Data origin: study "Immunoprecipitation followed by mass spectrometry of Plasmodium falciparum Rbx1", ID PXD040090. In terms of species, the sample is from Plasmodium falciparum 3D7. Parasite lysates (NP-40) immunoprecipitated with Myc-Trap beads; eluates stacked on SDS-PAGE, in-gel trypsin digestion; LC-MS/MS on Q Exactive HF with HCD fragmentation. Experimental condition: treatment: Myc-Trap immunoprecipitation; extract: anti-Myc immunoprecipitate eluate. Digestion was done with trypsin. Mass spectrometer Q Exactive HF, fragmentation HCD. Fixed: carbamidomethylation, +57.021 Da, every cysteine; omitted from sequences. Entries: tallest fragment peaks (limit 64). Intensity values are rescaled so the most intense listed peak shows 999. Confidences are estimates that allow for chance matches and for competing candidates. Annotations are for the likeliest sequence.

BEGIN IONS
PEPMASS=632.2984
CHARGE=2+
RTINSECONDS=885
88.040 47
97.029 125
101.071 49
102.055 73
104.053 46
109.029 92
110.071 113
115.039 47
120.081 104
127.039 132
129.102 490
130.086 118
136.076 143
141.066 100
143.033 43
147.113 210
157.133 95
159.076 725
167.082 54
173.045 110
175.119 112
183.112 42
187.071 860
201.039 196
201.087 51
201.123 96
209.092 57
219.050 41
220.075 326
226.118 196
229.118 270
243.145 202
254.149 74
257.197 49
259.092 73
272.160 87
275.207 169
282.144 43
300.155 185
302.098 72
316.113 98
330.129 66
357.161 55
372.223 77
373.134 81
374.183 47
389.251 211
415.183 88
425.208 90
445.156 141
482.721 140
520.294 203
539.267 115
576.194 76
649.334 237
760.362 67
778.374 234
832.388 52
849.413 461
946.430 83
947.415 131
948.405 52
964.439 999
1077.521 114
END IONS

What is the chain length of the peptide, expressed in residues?
The peptide is 11 residues long.

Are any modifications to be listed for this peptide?
No modifications to list.

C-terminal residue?
K (lysine).

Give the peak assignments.
147.113 is y1 +K, 275.207 is y2 +K, 389.251 is y3 +N, 520.294 is y4 +M, 649.334 is y5 +E, 778.374 is y6 +E, 849.413 is y7 +A, 425.208 is y7^2, 964.439 is y8 +D, 482.721 is y8^2, 1077.521 is y9 +I, 539.267 is y9^2, 187.071 is b2 +DA, 300.155 is b3 +I, 415.183 is b4 +D, 129.102 is y1-H2O, 130.086 is y1-NH3, 257.197 is y2-H2O, 372.223 is y3-NH3, 760.362 is y6-H2O, 832.388 is y7-NH3, 946.430 is y8-H2O, 947.415 is y8-NH3, 282.144 is b3-H2O, 88.040 is a1, 159.076 is a2, 272.160 is a3, 201.087 is int AE, 201.123 is int ID-CO, 229.118 is int ID, 243.145 is int NK, 259.092 is int EE, 316.113 is int DAE, 330.129 is int AEE, 374.183 is int MNK, 445.156 is int DAEE, 102.055 is imm(E), 104.053 is imm(M)

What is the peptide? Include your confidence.
DAIDAEEMNKK (99%)

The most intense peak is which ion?
At m/z 964.439 the ion is y8, which denotes the last 8 residues (DAEEMNKK), charge 1+.

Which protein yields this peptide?
Cell division cycle protein 48 homologue, putative (PF3D7_0619400, C6KT34), residues 704 to 714.

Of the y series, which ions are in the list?
y1, y2, y3, y4, y5, y6, y7, y8 and y9.